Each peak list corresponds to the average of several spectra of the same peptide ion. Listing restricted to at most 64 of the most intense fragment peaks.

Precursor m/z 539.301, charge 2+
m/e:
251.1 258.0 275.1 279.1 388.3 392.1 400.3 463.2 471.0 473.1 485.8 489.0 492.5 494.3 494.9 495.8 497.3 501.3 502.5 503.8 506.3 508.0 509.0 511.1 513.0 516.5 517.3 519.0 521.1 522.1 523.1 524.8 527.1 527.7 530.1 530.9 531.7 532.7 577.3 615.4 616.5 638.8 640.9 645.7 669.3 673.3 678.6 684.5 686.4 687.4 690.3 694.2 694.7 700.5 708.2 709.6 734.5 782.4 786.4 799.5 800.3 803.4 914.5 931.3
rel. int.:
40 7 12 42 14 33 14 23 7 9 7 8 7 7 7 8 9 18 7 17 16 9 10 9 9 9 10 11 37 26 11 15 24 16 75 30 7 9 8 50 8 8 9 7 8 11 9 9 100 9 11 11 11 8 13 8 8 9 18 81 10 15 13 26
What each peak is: a2 = 251.1, y2 = 275.1, b2 = 279.1, y3 = 388.3, b3 = 392.1, y7 2+ = 400.3, b4 = 463.2, y4 = 501.3, parent-H2O 2+ = 530.1, b5 = 577.3, y5 = 615.4, y5 isotope = 616.5, b6-NH3 = 673.3, y6 = 686.4, y6 isotope = 687.4, b6 = 690.3, b7-NH3 = 786.4, y7 = 799.5, b7 = 803.4, b8-NH3 = 914.5
Interpretation: DYLANLLQK
Estimated confidence: 99%
Monoisotopic mass: 1076.5866 Da; Backbone bonds with an ion: 6 of 8; Taxon: Schizosaccharomyces pombe; Residues the ladder does not order: D1-Y2, Q8-K9

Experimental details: Species of origin: Schizosaccharomyces pombe. Method used for fragmentation: CID. Fragment masses are of low resolution, good to about 0.5 m/z.